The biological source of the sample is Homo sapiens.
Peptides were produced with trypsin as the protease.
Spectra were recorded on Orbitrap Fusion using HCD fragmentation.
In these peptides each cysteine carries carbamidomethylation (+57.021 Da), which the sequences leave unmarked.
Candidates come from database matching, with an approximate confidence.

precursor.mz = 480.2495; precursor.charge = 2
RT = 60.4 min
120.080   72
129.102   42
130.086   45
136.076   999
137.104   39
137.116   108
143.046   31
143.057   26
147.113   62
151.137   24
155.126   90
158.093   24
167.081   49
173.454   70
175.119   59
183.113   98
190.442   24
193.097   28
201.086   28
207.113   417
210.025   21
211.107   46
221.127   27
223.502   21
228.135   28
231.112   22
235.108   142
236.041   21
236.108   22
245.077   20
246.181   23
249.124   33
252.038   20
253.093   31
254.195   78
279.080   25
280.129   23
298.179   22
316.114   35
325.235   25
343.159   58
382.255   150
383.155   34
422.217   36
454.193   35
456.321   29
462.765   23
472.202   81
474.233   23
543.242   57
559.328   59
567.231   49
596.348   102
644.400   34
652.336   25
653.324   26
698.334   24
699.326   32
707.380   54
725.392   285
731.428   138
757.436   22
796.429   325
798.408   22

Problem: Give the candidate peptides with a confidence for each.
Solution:
1. YAEDVGAVK(+8.01)	almost certain

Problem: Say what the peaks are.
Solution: imm. Y 136.08, y1-H2O 137.12, y1 155.13, AE internal 201.09, a2 207.11, VGA internal 228.14, b2 235.11, ED internal 245.08, y2 254.20, AED internal 316.11, y3 325.24, DVGA internal 343.16, y4 382.26, y6 596.35, y7-H2O 707.38, y7 725.39, y8 796.43